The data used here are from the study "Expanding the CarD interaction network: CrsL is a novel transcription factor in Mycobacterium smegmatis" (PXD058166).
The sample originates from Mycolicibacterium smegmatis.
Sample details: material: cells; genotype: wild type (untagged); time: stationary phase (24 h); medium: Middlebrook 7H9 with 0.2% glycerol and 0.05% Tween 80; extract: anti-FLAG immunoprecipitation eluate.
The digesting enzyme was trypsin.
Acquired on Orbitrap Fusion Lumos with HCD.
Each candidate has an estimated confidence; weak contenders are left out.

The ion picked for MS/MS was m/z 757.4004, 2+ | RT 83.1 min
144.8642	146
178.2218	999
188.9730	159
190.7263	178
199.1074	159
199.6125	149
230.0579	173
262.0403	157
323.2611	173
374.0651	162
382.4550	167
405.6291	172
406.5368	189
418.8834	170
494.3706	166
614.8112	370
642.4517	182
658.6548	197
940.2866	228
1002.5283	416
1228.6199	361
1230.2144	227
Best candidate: ATLPETFLEAFFK
How sure: 60%
Identified fragments: 1002.5283 (b9), 614.8112 (y10++), 1228.6199 (y10)